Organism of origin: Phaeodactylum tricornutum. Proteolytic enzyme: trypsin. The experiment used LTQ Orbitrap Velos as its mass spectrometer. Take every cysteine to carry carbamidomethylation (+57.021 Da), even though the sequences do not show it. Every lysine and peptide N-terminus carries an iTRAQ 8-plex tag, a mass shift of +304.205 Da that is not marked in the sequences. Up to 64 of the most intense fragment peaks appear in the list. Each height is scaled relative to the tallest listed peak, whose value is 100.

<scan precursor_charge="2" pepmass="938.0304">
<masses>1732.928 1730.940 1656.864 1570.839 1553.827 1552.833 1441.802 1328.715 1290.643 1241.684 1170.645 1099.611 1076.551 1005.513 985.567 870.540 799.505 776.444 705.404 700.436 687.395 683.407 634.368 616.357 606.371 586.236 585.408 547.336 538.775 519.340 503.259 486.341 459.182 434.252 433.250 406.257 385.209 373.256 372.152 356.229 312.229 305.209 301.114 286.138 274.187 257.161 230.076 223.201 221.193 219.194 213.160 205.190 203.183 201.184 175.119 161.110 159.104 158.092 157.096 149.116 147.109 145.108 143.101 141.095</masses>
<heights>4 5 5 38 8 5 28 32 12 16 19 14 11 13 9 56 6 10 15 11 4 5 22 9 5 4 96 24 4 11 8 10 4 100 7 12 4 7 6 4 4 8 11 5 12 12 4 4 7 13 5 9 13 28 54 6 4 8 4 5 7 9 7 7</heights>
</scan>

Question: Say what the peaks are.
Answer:
- y1 +R, 175.119
- y2 +V, 274.187
- y3 +V, 373.256
- y4 +L, 486.341
- y5 +V, 585.408
- y6 +D, 700.436
- y7 +V, 799.505
- y8 +A, 870.540
- y9 +D, 985.567
- y10 +N, 1099.611
- y11 +A, 1170.645
- y12 +A, 1241.684
- y13 +S, 1328.715
- y14 +L, 1441.802
- b1 +E, 434.252
- b2 +L, 547.336
- b3 +S, 634.368
- b4 +A, 705.404
- b5 +A, 776.444
- b7 +ND, 1005.513
- b8 +A, 1076.551
- b10 +VD, 1290.643
- y1-NH3, 158.092
- y2-NH3, 257.161
- y3-NH3, 356.229
- y6-NH3, 683.407
- b3-H2O, 616.357
- b4-H2O, 687.395
- a1, 406.257
- a2, 519.340
- a3, 606.371
- internal-VL, 213.160
- internal-ND, 230.076
- internal-DAV, 286.138
- internal-AND, 301.114
- internal-VLV, 312.229
- internal-AAND, 372.152
- internal-AVDV, 385.209

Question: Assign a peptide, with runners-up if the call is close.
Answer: ELSAANDAVDVLVVR (confidence 99%)

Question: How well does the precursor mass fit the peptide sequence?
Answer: By calculation the m/z is 938.0281, which means an error of +2.5 ppm.